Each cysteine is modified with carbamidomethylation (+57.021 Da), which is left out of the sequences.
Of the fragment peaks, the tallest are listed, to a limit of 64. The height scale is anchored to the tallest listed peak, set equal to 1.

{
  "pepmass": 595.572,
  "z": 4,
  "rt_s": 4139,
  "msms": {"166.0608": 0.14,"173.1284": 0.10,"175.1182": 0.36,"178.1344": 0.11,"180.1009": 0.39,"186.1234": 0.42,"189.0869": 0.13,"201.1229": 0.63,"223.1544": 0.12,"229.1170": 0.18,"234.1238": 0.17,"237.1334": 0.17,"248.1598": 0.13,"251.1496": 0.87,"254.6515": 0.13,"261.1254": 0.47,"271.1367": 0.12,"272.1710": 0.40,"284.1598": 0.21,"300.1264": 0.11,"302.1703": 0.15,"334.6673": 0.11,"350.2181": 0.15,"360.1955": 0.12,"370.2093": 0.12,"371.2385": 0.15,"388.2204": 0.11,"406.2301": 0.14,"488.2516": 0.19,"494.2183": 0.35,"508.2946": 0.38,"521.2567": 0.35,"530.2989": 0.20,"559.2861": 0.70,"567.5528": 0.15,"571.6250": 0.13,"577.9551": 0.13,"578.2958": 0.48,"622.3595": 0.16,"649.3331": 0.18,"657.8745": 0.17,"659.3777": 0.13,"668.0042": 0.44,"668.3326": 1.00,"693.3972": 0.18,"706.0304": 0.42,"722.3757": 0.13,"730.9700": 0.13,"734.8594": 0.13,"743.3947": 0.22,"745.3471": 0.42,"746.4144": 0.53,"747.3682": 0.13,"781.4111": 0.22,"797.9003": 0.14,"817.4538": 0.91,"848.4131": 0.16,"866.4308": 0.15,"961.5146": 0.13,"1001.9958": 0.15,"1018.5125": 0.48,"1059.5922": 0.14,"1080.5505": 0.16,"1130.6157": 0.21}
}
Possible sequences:
1) LHVNGQITVHSLDALLCHVPR: 99%
Modifications: only the fixed ones
Intensity explained: 32%
Bonds covered: 11 of 20
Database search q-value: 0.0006
Protein's organism: Mus musculus
Observed mass: 2378.259 Da
Fragment matches: [(668.3326, "y5"), (251.1496, "b2"), (186.1234, "y3++"), (272.1710, "y2"), (508.2946, "y4"), (175.1182, "y1"), (494.2183, "int CHVP"), (781.4111, "y6"), (743.3947, "b14++"), (649.3331, "b6"), (1080.5505, "y9"), (350.2181, "b3"), (371.2385, "y3"), (254.6515, "y4++"), (223.1544, "a2"), (271.1367, "int VNG"), (334.6673, "y5++")]
Probably mixed in: LM[+15.9949]VQAADLLSAIHTSLHHGIQAQNGTTK, charge 5, m/z 595.11; its peaks: y2 248.1598, b2 261.1254, b3 360.1955, y4 406.2301, b4 488.2516, b5 559.2861, b7 745.3471

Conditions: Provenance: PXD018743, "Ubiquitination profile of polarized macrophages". Sample: Mus musculus. The digest was prepared with trypsin. Fragmentation was carried out by HCD, with Q Exactive as the instrument.